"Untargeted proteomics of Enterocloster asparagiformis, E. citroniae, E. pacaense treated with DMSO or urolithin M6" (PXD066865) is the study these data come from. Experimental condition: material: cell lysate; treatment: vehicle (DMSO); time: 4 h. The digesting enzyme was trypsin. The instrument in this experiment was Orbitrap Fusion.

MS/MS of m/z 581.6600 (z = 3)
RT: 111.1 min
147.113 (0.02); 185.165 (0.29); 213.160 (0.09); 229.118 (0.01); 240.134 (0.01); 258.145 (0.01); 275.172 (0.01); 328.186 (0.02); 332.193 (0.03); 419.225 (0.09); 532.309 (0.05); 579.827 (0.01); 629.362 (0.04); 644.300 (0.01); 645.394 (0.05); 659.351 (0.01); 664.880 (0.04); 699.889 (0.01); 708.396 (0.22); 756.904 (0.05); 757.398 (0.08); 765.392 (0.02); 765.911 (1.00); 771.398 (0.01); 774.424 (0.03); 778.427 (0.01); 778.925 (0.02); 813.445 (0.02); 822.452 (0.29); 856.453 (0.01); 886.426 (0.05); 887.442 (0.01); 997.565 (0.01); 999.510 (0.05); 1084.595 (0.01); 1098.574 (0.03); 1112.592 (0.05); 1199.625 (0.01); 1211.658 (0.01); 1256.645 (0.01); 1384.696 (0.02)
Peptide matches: {"VLDSAVRDLEIISGQK": "secure"}
Modified residues: none
Formula: C75H131N21O26
Mass error: +0.4 ppm
Share of listed intensity explained: 85%
Bond coverage: 13 of 15
Protein: Large ribosomal subunit protein uL5 (rplE, A0A3E2V9M2)
Location: 49-64
Precursor neutral mass: 1741.958 Da
Interpreted peaks: 765.911 -> y14(2+); 822.452 -> y15(2+); 185.165 -> a2; 708.396 -> y13(2+); 213.160 -> b2; 419.225 -> y4; 532.309 -> y5; 756.904 -> y14-H2O(2+); 645.394 -> y6; 664.880 -> y12(2+); 629.362 -> y11(2+); 1098.574 -> b10; 332.193 -> y3; 147.113 -> y1; 328.186 -> b3; 813.445 -> y15-H2O(2+); 579.827 -> y10(2+); 856.453 -> b8; 258.145 -> y2-NH3; 275.172 -> y2; 699.889 -> y13-NH3(2+); 1211.658 -> b11; 229.118 -> internal LD